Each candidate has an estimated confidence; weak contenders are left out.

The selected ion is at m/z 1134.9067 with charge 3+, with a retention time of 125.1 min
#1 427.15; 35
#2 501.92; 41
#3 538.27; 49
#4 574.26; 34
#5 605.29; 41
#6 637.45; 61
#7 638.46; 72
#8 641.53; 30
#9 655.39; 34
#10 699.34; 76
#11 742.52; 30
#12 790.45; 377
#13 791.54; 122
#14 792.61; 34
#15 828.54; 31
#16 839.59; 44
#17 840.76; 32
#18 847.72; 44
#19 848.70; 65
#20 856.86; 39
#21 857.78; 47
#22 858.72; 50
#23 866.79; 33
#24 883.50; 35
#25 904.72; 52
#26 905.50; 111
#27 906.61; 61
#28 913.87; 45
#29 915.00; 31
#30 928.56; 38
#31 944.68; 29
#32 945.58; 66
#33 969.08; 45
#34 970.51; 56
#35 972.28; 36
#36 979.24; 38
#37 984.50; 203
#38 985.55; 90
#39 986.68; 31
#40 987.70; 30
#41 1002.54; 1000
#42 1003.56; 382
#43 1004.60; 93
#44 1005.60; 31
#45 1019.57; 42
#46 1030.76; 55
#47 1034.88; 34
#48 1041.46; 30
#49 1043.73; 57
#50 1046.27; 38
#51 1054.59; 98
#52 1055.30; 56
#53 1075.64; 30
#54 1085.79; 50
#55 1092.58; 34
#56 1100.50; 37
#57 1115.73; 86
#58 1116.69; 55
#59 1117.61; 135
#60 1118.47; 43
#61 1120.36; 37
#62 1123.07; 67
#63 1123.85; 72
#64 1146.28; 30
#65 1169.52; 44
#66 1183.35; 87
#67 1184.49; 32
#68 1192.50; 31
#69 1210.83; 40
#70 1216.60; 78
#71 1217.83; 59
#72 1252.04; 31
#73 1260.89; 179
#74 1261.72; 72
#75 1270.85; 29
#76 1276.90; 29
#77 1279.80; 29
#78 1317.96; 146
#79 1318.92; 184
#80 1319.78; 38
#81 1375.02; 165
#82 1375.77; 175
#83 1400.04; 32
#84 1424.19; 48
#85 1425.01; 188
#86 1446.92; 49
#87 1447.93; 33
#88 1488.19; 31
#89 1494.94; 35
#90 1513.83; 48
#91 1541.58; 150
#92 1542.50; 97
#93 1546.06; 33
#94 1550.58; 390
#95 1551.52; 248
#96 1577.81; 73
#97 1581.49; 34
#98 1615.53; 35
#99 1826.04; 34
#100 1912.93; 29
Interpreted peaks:
605.29 → y5
790.45 → y7
905.50 → y8
1002.54 → y9
1115.73 → y10
1216.60 → y11
1577.81 → y14
1046.27 → y19²⁺
1146.28 → y21²⁺
1260.89 → y23²⁺
1375.02 → y25²⁺
1054.59 → y29³⁺
655.39 → b6
883.50 → b8
984.50 → b9
1826.04 → b17
979.24 → b18²⁺
1043.73 → b19²⁺
1550.58 → b29²⁺
538.27 → b5-H2O
637.45 → b6-H2O
1541.58 → b29-H2O²⁺
1317.96 → y24²⁺ or y12
791.54 → y7 13C
906.61 → y8 13C
1003.56 → y9 13C
1116.69 → y10 13C
Putative peptide: EIANQVLDTKAETVEALMETTLPN[Deamidated]GKSVDER
Match confidence: 95%
Alternatives: none in contention
PTMs: deamidation on N24
Precursor error: +3.3 ppm
Intensity explained: 51%
Backbone bonds with an ion: 16 of 30
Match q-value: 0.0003
Protein match: Elongation factor Ts (tsf, A6QGF7)
Organism: Staphylococcus aureus
Precursor neutral mass: 3401.698 Da
Residues the ladder does not order: E1-I2, A3-V6, L7-D8, A11-E12, T13-L17, G25-K26, S27-D29, E30-R31

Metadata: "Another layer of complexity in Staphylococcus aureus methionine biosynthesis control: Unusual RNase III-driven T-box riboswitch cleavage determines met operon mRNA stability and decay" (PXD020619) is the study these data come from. Source organism: Staphylococcus aureus subsp. aureus str. Newman. Experimental condition: strain: Newman; material: cells; medium: chemically defined medium without methionine; treatment: methionine addition after methionine deprivation; dose: 10 mM methionine; time: 240 min after methionine addition; method: Orbitrap Elite, label-free. The protease here was trypsin. The data were collected using CID fragmentation. Fragment tolerance: 0.5 m/z.